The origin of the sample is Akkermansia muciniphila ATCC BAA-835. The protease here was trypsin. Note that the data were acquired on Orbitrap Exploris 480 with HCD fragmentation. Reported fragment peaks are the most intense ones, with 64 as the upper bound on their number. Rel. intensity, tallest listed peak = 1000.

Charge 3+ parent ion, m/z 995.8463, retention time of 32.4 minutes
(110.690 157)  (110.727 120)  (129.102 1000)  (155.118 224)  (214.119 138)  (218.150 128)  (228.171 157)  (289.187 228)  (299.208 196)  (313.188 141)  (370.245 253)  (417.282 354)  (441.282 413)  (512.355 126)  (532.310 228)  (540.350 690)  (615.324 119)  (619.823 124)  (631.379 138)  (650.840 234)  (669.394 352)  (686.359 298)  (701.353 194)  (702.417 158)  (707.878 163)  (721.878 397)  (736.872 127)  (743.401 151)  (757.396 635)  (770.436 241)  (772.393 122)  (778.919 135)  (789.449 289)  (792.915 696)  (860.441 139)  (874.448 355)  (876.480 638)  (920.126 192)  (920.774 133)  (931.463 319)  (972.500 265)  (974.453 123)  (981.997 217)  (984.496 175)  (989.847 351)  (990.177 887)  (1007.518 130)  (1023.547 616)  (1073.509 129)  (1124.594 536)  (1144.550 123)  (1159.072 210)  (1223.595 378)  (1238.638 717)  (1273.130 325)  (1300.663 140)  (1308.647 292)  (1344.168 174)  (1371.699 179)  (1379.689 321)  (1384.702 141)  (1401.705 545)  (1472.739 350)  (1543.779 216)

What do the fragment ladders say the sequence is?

The precursor sits at m/z 995.8463 with charge 3+, so the neutral mass is 2984.517 Da.

y series, C-terminal end first, starting from the mass of water plus a proton (19.018):
y2 218.150: +199.132 = a gap that could be A + K
y3 289.187: +71.037 = A
y4 417.282: +128.095 = K
y5 532.310: +115.028 = D
y6 631.379: +99.069 = V
y7 702.417: +71.038 = A
y8 789.449: +87.032 = S
y9 876.480: +87.031 = S
y10 1023.547: +147.067 = F
y11 1124.594: +101.047 = T
y12 1238.638: +114.044 = N
y13 1401.705: +163.067 = Y
y14 1472.739: +71.034 = A
y15 1543.779: +71.040 = A
From: last y ion; to: whole peptide (MH+); difference: 1441.75 = residues left unassigned

Reading from the N-terminal end, the b series starts at a proton (1.007):
b2 228.171: +227.164 = a gap that could be K + V
b3 299.208: +71.037 = A
b4 370.245: +71.037 = A
b5 441.282: +71.037 = A
b6 540.350: +99.068 = V
b7 669.394: +129.044 = E
b8 770.436: +101.042 = T
b10 972.500: +202.064 = a gap that could be A + M, or C + V, or D + S
b? 1300.663: +328.163 = residues left unassigned

Between the cleavages of b 1300.663 and y 1543.779, by the precursor mass: 142.09 = a mass that would fit A + A

Result: [gap 227.164]AAAVET[gap 202.064][gap 328.163][gap 142.09]AAYNTFSSAVDKA[gap 199.132], incomplete where a mass is shown.

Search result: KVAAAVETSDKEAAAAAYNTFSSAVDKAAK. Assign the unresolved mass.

- KV: calculated 227.163, observed 227.164
- SD: calculated 202.059, observed 202.064
- KEA: calculated 328.175, observed 328.163
- AA: calculated 142.074, observed 142.09
- AK: calculated 199.132, observed 199.132
Whole peptide: calculated 2984.509 Da, measured 2984.517.

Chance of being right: 0.99
Identified fragments: 129.102 is y1-H2O, 990.177 is parent-NH3^3, 1238.638 is y12, 792.915 is b17^2, 540.350 is b6, 876.480 is y9, 757.396 is b16^2, 1023.547 is y10, 1401.705 is y13, 1124.594 is y11, 441.282 is b5, 721.878 is b15^2, 1223.595 is y24^2, 874.448 is b18^2, 417.282 is y4, 669.394 is b7, 989.847 is parent-H2O^3, 1472.739 is y14, 1273.130 is y25^2, 1379.689 is y28^2, 931.463 is b19^2, 686.359 is b14^2, 1308.647 is y26^2, 789.449 is y8, 972.500 is b10, 370.245 is b4, 770.436 is b8, 650.840 is b13^2, 289.187 is y3, 532.310 is y5, 981.997 is b20^2, 1543.779 is y15, 1159.072 is y23^2, 299.208 is b3, 701.353 is y13^2, 920.126 is y28^3, 1344.168 is y27^2, 702.417 is y7, 228.171 is b2, 313.188 is internal VAAA, 1384.702 is b28^2, 1300.663 is b13, 214.119 is internal AAA, 631.379 is y6, 1007.518 is y20^2, 218.150 is y2, 736.872 is y14^2, 512.355 is a6, 619.823 is y12^2, 772.393 is y15^2, 615.324 is b12^2